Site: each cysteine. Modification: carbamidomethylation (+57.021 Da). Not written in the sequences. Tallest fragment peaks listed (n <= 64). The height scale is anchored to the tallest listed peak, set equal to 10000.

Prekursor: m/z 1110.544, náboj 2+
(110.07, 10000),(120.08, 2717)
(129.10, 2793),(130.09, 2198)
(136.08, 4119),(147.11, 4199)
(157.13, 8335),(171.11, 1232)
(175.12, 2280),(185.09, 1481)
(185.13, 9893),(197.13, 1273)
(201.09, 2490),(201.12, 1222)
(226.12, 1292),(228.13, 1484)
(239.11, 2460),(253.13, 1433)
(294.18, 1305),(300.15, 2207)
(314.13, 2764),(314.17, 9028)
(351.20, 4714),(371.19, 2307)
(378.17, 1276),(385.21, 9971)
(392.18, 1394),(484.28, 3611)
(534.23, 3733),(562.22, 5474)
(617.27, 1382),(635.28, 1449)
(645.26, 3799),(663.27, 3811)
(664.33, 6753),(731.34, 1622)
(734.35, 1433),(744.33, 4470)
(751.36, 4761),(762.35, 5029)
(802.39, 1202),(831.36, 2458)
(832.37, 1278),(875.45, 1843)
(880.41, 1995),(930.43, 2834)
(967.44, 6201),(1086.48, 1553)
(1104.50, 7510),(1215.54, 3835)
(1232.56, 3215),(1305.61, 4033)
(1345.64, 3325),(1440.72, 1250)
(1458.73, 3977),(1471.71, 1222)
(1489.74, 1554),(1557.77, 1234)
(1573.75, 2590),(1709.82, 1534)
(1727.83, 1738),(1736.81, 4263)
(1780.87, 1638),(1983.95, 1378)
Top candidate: AIEAVYDLLQHSESPSEGFK [secure]
PTMs: none
Calculated monoisotopic mass: 2219.0746 Da
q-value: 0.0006
Neutral mass: 2219.073 Da
Stretches of unproven order: A1-I2, P15-E17
Ions assigned:
(110.07, 10000) immonium H,(120.08, 2717) immonium F
(129.10, 2793) y1-H2O,(130.09, 2198) y1-NH3
(136.08, 4119) immonium Y,(147.11, 4199) y1
(157.13, 8335) a2,(171.11, 1232) int(AV)
(175.12, 2280) ?,(185.09, 1481) int(SP)
(185.13, 9893) b2,(197.13, 1273) ?
(201.09, 2490) int(EA),(201.12, 1222) ?
(226.12, 1292) ?,(228.13, 1484) ?
(239.11, 2460) ?,(253.13, 1433) ?
(294.18, 1305) y2,(300.15, 2207) int(EAV)
(314.13, 2764) int(ESP),(314.17, 9028) b3
(351.20, 4714) y3,(371.19, 2307) ?
(378.17, 1276) int(VYD),(385.21, 9971) b4
(392.18, 1394) int(YDL),(484.28, 3611) b5
(534.23, 3733) ?,(562.22, 5474) ?
(617.27, 1382) ?,(635.28, 1449) ?
(645.26, 3799) ?,(663.27, 3811) ?
(664.33, 6753) y6,(731.34, 1622) ?
(734.35, 1433) ?,(744.33, 4470) ?
(751.36, 4761) y7,(762.35, 5029) ?
(802.39, 1202) ?,(831.36, 2458) ?
(832.37, 1278) ?,(875.45, 1843) b8
(880.41, 1995) y8,(930.43, 2834) ?
(967.44, 6201) y9,(1086.48, 1553) y10-H2O
(1104.50, 7510) y10,(1215.54, 3835) ?
(1232.56, 3215) y11,(1305.61, 4033) ?
(1345.64, 3325) y12,(1440.72, 1250) y13-H2O
(1458.73, 3977) y13,(1471.71, 1222) ?
(1489.74, 1554) ?,(1557.77, 1234) ?
(1573.75, 2590) y14,(1709.82, 1534) ?
(1727.83, 1738) ?,(1736.81, 4263) y15
(1780.87, 1638) ?,(1983.95, 1378) ?

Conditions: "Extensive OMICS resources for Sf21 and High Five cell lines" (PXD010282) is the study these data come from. Species listed for the study: Spodoptera frugiperda and Trichoplusia ni. Sample details: strain: Sf21; material: cells; extract: tryptic peptides, high pH reversed-phase prefractionated; method: MaxQuant Andromeda peak list, HCD FTMS. Protease: trypsin. These are deconvoluted peaks, so an ion of higher charge, the precursor included, can appear at its 1+ m/z.